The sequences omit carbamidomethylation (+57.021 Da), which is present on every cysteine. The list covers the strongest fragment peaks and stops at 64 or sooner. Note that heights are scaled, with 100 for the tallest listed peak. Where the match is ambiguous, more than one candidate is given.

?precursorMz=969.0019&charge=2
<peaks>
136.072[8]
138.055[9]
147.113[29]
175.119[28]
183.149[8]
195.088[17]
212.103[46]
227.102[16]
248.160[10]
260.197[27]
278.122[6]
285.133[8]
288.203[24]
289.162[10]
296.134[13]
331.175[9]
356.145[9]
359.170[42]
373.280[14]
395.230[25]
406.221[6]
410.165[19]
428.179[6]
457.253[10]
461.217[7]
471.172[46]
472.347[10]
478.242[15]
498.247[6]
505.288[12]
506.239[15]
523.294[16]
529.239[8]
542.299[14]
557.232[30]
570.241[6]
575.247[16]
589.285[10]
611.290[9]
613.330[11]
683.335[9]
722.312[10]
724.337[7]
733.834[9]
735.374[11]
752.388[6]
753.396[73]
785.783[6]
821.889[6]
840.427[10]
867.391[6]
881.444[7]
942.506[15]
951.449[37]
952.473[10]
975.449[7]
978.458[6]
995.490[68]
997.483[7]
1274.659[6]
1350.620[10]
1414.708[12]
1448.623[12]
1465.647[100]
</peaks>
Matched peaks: 147.113 = y1; 260.197 = y2; 278.122 = internal GHT-H2O; 296.134 = internal GHT; 356.145 = internal PEE; 373.280 = y3; 406.221 = b4-H2O; 471.172 = internal PEED; 472.347 = y4; 498.247 = b9++; 505.288 = b5-H2O; 523.294 = b5; 570.241 = internal PEEDV; 611.290 = b11++; 724.337 = b13-H2O++; 735.374 = b7-NH3; 881.444 = b8; 942.506 = y8; 978.458 = b9-NH3; 995.490 = b9; 1350.620 = b12; 1414.708 = y12; 1448.623 = b13-NH3; 1465.647 = b13
Rank 1: KGHTVTQENPEEDVLLK
Reliability: near certain
Competing matches: none found
Mods: none | Chemical formula: C83H137N23O30 | Precursor mass error: -0.5 ppm | Cleavages seen: 9 of 16 | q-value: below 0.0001 | From protein: 40S ribosomal protein S8 (A0A5K4FBY9) | Residues: 73-89 | Species: Schistosoma mansoni | Stretches of unproven order: K1-V5, T6-E8, P10-E11

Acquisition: Sample source (organism): Schistosoma mansoni. Cleaved with trypsin.